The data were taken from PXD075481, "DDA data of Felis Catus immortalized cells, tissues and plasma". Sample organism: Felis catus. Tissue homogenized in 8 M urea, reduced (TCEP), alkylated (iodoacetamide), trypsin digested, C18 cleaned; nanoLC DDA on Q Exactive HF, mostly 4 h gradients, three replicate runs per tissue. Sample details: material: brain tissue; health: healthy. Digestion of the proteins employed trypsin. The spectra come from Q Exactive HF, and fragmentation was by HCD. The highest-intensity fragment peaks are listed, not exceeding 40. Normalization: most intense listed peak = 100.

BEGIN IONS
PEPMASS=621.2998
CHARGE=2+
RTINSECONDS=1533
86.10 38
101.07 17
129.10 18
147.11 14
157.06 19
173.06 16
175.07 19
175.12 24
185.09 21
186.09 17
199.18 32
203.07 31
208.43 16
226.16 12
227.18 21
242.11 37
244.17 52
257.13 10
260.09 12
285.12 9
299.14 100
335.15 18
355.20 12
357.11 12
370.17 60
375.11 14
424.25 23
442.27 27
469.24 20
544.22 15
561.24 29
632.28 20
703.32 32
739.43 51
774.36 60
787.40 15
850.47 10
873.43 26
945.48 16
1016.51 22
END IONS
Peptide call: SDGDQPSLPTPK (0.99)
Formula: C52H84N14O21
Intensity explained: 34%
Cleavages seen: 7 of 11
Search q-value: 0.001
Protein's organism: Felis catus
Stretches of unproven order: S1-D2, P6-L8, P9-T10
Marked peaks: imm(L/I) (86.10); imm(Q) (101.07); y1-H2O (129.10); y1 (147.11); a2 (175.07); b2 (203.07); y2-H2O (226.16); y2 (244.17); b3 (260.09); b4-H2O (357.11); b4 (375.11); y4-H2O (424.25); y4 (442.27); y7 (739.43); y8-NH3 (850.47)